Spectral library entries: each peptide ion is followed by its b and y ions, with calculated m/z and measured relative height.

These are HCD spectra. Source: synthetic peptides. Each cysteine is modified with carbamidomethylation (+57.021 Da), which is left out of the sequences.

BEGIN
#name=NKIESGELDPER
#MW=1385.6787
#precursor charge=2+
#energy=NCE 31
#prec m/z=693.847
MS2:
175.1190 | 18 "y1"
243.1452 | 50 "b2"
356.2292 | 47 "b3"
401.2143 | 100 "y3"
485.2718 | 13 "b4"
516.2413 | 7 "y4"
572.3038 | 3 "b5"
629.3253 | 8 "y5"
636.8251 | 11 "y11^2"
758.3679 | 6 "y6"
815.3893 | 16 "y7"
871.4520 | 1 "b8"
902.4214 | 32 "y8"
986.4789 | 16 "b9"
1031.4640 | 67 "y9"
1144.5481 | 51 "y10"
END

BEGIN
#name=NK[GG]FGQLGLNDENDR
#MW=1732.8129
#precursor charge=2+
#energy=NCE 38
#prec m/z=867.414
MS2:
175.1190 | 83 "y1"
290.1459 | 6 "y2"
357.1881 | 42 "b2"
404.1888 | 23 "y3"
504.2565 | 28 "b3"
533.2314 | 64 "y4"
648.2584 | 15 "y5"
762.3013 | 24 "y6"
875.3854 | 18 "y7"
932.4068 | 100 "y8"
1045.4908 | 69 "y9"
1173.5494 | 15 "y10"
1230.5709 | 82 "y11"
1377.6393 | 85 "y12"
END

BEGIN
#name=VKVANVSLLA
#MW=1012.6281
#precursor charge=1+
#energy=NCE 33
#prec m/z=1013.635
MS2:
203.1390 | 11 "y2"
228.1707 | 56 "b2"
327.2391 | 44 "b3"
398.2762 | 33 "b4"
403.2551 | 4 "y4"
512.3191 | 88 "b5"
611.3875 | 100 "b6"
687.4036 | 2 "y7"
698.4196 | 47 "b7"
811.5036 | 64 "b8"
914.5670 | 4 "y9"
924.5877 | 45 "b9"
END

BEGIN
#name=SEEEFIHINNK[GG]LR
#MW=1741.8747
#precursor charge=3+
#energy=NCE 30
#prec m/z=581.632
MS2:
175.1190 | 11 "y1"
217.0819 | 42 "b2"
288.2030 | 4 "y2"
346.1245 | 4 "b3"
504.7885 | 43 "y7^2"
530.3409 | 2 "y3"
561.3306 | 20 "y8^2"
634.8647 | 27 "y9^2"
644.3839 | 6 "y4"
699.3860 | 32 "y10^2"
758.4268 | 30 "y5"
763.9073 | 100 "y11^2"
828.4286 | 9 "y12^2"
871.5108 | 24 "y6"
1008.5698 | 25 "y7"
1121.6538 | 5 "y8"
END